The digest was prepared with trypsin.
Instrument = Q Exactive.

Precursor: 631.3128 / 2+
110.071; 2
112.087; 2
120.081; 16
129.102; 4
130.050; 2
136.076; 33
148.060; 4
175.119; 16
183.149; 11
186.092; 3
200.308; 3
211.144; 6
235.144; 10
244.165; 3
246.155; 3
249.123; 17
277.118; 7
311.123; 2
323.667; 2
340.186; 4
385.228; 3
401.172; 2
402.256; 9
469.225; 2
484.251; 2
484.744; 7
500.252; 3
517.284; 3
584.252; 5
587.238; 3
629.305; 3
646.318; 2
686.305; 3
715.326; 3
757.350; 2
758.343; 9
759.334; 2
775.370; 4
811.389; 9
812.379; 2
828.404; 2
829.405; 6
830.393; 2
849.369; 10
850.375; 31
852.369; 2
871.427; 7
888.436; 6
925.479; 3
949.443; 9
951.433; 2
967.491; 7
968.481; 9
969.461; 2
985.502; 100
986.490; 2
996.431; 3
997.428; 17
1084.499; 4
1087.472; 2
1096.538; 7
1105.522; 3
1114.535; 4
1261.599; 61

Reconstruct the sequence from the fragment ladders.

The precursor ion at m/z 631.3128 carries charge 2+, so its neutral mass is 1260.611 Da.

y ions: C-terminus first, starting mass water plus a proton (19.018):
y1 175.119: +156.101 = R
y3 402.256: +227.137 = a gap consistent with A + R, or L/I + N, or Q + V
y4 517.284: +115.028 = D
y5 646.318: +129.034 = E
y6 775.370: +129.052 = E
y8 985.502: +210.132 = a gap consistent with L/I + P
y9 1114.535: +129.033 = E
Last y -> MH+ (whole peptide): 147.08 = F

Result: FE(210.132 Da)EED(227.137 Da)R, incomplete where a mass is shown.

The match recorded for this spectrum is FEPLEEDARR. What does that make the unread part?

210.132 = PL (calculated 210.137)
227.137 = AR (calculated 227.138)
Its calculated mass is 1260.610 Da, and the precursor gives 1260.611.

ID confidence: 99%
Marked peaks: R-NH3 immonium 112.087, F immonium 120.081, y1 175.119, internal PL-CO 183.149, internal PL 211.144, a2 249.123, b2 277.118, y5++ 323.667, internal EPL 340.186, y3-NH3 385.228, y3 402.256, internal EPLE 469.225, y8-H2O++ 484.251, y8-NH3++ 484.744, y4-NH3 500.252, y4 517.284, internal PLEED 584.252, y5-NH3 629.305, y5 646.318, y6-H2O 757.350, y6-NH3 758.343, y6 775.370, y7-NH3 871.427, y8-H2O 967.491, y8-NH3 968.481, y8 985.502, y9-H2O 1096.538, y9 1114.535